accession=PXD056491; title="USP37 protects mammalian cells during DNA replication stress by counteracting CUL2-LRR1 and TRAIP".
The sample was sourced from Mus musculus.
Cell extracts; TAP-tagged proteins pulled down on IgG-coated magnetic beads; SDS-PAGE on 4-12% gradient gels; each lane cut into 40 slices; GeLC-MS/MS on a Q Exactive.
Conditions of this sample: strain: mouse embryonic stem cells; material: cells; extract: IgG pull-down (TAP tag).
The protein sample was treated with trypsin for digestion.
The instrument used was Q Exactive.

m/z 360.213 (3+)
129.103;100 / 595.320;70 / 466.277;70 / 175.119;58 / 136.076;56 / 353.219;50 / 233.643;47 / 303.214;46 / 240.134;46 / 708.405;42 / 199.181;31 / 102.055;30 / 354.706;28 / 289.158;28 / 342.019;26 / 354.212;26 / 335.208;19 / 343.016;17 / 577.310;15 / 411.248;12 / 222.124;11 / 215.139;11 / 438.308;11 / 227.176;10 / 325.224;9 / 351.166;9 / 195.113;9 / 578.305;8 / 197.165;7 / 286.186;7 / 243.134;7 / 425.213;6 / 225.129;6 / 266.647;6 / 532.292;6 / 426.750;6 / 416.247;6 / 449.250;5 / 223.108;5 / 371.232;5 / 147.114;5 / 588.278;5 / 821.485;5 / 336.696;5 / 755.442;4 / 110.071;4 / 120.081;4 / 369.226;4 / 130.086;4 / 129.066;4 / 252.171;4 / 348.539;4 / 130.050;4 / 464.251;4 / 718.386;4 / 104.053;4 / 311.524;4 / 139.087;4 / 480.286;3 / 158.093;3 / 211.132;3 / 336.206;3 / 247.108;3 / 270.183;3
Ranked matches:
- EKIIEYKR: about even, 50%
- EKILEYKR: about even, 50%
The sequence fits with Ile and with Leu.
Precursor neutral mass: 1077.617 Da
Explained peaks for the first candidate:
129.103;100 (unknown) / 595.320;70 (y4) / 466.277;70 (y3) / 175.119;58 (y1) / 136.076;56 (immonium Y) / 353.219;50 (b3-H2O) / 233.643;47 (y3²⁺) / 303.214;46 (y2) / 240.134;46 (b2-H2O) / 708.405;42 (y5) / 199.181;31 (int II-CO) / 102.055;30 (a1) / 354.706;28 (y5²⁺) / 289.158;28 (y4-H2O²⁺) / 342.019;26 (unknown) / 354.212;26 (prec-H2O³⁺) / 335.208;19 (unknown) / 343.016;17 (unknown) / 577.310;15 (y4-H2O) / 411.248;12 (y6²⁺) / 222.124;11 (unknown) / 215.139;11 (int IE-CO) / 438.308;11 (unknown) / 227.176;10 (int II) / 325.224;9 (unknown) / 351.166;9 (unknown) / 195.113;9 (unknown) / 578.305;8 (unknown) / 197.165;7 (unknown) / 286.186;7 (y2-NH3) / 243.134;7 (int IE) / 425.213;6 (unknown) / 225.129;6 (y3-NH3²⁺) / 266.647;6 (unknown) / 532.292;6 (unknown) / 426.750;6 (unknown) / 416.247;6 (unknown) / 449.250;5 (y3-NH3) / 223.108;5 (unknown) / 371.232;5 (b3) / 147.114;5 (unknown) / 588.278;5 (unknown) / 821.485;5 (y6) / 336.696;5 (unknown) / 755.442;4 (unknown) / 110.071;4 (unknown) / 120.081;4 (unknown) / 369.226;4 (unknown) / 130.086;4 (unknown) / 129.066;4 (unknown) / 252.171;4 (unknown) / 348.539;4 (unknown) / 130.050;4 (unknown) / 464.251;4 (unknown) / 718.386;4 (unknown) / 104.053;4 (unknown) / 311.524;4 (unknown) / 139.087;4 (unknown) / 480.286;3 (unknown) / 158.093;3 (y1-NH3) / 211.132;3 (unknown) / 336.206;3 (unknown) / 247.108;3 (unknown) / 270.183;3 (unknown)